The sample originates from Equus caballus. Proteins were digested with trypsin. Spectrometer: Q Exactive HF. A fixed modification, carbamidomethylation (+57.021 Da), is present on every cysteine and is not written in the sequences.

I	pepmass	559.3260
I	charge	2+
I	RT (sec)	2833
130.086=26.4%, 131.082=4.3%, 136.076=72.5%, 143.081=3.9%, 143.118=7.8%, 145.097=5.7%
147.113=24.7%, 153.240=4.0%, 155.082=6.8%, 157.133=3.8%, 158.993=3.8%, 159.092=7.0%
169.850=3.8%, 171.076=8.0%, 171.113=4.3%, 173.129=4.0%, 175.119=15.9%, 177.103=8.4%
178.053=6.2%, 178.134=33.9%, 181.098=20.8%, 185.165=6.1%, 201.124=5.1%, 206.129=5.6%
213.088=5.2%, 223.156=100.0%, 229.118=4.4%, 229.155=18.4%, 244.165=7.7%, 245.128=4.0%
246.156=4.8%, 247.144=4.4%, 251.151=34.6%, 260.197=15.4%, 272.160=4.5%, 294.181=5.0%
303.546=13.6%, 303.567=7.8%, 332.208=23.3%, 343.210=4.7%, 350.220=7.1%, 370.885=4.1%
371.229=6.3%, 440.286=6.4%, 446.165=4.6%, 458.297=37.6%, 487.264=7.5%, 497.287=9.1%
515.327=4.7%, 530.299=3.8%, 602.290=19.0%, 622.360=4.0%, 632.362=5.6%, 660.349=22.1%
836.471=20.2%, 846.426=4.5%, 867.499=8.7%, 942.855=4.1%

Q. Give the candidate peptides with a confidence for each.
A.
- HIVFYPTLK - 98%

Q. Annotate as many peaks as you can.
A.
130.09	y1-NH3
136.08	imm Y
147.11	y1
223.16	a2
247.14	int(VF)
251.15	b2
260.20	y2
332.21	b3-H2O
350.22	b3
440.29	y4-H2O
458.30	y4
497.29	b4
660.35	b5
867.50	y7

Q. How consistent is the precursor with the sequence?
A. The deviation from the calculated m/z of 559.3239 is +3.8 ppm.

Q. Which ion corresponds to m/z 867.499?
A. The ion y7 accounts for m/z 867.499: the last 7 residues (VFYPTLK), charge 1+.

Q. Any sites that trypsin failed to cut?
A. Zero.